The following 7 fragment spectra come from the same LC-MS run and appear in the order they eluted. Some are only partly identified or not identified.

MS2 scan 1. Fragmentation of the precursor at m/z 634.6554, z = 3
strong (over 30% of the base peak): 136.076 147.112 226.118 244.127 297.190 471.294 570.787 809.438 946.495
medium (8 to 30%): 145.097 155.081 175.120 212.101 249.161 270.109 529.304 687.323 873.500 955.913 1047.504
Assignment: ATDKIYYTHSNHPGGLK - strong, 90%
Ions assigned: 136.076: imm. Y, 145.097: a2, 147.112: y1, 155.081: b2-H2O, 270.109: b3-H2O, 471.294: y5, 529.304: b5, 687.323: y12++, 809.438: y8, 946.495: y9

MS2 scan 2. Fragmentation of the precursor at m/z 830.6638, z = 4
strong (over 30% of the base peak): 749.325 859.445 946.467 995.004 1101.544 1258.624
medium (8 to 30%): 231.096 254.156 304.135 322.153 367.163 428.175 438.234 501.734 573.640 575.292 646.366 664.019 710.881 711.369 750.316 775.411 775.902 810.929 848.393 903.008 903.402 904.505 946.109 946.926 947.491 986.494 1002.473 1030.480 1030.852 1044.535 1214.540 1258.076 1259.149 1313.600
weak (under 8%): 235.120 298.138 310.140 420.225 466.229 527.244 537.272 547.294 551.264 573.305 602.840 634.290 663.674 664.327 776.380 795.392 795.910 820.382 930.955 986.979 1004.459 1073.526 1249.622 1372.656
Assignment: ETPGVPSHPSQDVPSSPAEESGSRPGPGPVRPK - strong, 90%
Ions assigned: 231.096: b2, 298.138: internal PAE, 310.140: b3-H2O, 367.163: b4-H2O, 428.175: internal PSQD, 438.234: internal PGVPS, 466.229: b5-H2O, 527.244: internal PSQDV, 573.305: y17+++, 573.640: y17+++ isotope, 575.292: internal PGVPSH, 602.840: y12++, 634.290: internal PSHPSQ, 646.366: y13++, 663.674: y20+++, 710.881: y14++, 775.411: y15++, 810.929: y16++, 859.445: y17++, 946.467: y19++, 986.494: y20-NH3++, 995.004: y20++, 1044.535: y21++, 1214.540: b12-H2O, 1249.622: y25-NH3++, 1313.600: b13-H2O

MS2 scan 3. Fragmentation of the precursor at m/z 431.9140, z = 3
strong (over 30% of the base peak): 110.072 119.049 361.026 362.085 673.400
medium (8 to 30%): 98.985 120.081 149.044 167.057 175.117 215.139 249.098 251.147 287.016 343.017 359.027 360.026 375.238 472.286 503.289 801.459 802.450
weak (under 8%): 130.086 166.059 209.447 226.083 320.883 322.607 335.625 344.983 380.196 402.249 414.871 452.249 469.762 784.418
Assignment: IELHQGLTQVR - very strong, 99%
Ions assigned: 110.072: imm. H, 175.117: y1, 215.139: a2, 380.196: internal ELH, 402.249: y3, 469.762: y8++, 503.289: y4, 673.400: y6, 784.418: y7-NH3, 801.459: y7

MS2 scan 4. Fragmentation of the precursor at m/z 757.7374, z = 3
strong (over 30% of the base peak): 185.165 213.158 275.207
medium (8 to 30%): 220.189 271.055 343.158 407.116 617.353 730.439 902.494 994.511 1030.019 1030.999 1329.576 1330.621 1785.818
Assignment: IVAGTGTIDRDGNVGDIGGIDKK - strong, 90%
Ions assigned: 185.165: a2, 213.158: b2, 275.207: y2, 343.158: internal GDIG, 617.353: y6, 730.439: y7, 902.494: y9, 994.511: y20++, 1030.019: y21++

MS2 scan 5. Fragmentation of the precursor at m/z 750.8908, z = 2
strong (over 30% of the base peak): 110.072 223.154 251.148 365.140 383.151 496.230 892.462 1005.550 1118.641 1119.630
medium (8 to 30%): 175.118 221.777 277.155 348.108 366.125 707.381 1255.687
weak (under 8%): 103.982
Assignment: NMHLIGQSQVAFR - very strong, 99%
Ions assigned: 110.072: imm. H, 175.118: y1, 223.154: internal HL-CO, 251.148: internal HL, 365.140: b3-H2O, 366.125: b3-NH3, 383.151: b3, 496.230: b4, 707.381: y6, 892.462: y8, 1005.550: y9, 1118.641: y10, 1255.687: y11

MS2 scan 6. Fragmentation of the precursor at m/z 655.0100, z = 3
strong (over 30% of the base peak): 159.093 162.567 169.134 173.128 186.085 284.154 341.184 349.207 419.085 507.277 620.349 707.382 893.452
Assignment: GQSLTVGAGDLAWSISATTK - weak, 60%
Ions assigned: 159.093: imm. W, 186.085: b2, 349.207: y3, 507.277: y5, 707.382: y7

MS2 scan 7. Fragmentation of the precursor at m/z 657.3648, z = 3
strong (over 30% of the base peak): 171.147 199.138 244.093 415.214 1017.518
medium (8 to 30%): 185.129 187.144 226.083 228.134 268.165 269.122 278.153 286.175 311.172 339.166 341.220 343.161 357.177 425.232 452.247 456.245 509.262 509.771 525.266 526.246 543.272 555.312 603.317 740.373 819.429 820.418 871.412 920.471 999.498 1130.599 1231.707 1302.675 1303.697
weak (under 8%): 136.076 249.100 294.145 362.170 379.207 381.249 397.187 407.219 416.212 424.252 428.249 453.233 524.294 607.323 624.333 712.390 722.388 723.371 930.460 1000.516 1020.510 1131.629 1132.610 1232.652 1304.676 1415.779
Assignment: VVENLLATLPTYLQHMK - very strong, 99%
Ions assigned: 136.076: imm. Y, 171.147: a2, 185.129: internal LA, 226.083: internal EN-H2O, 228.134: internal NL, 244.093: internal EN, 268.165: internal LAT-H2O, 278.153: y2, 286.175: internal LAT, 339.166: internal ENL-H2O, 341.220: internal NLL, 343.161: internal VEN, 357.177: internal ENL, 362.170: internal PTY, 379.207: internal LQH, 415.214: y3, 456.245: internal VENL, 509.262: y8++, 526.246: y4-NH3, 543.272: y4, 555.312: b5, 603.317: internal PTYLQ, 607.323: y10-H2O++, 740.373: internal PTYLQH, 819.429: y6, 920.471: y7, 999.498: y8-H2O, 1017.518: y8, 1130.599: y9, 1302.675: y11, 1415.779: y12

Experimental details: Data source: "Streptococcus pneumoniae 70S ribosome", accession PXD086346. Derived from Streptococcus pneumoniae TIGR4. Conditions of this sample: strain: TIGR4; material: purified 70S ribosome; genotype: wild type; extract: in-gel trypsin digest, three gel slices. Digested with trypsin. Instrument of acquisition: Q Exactive HF.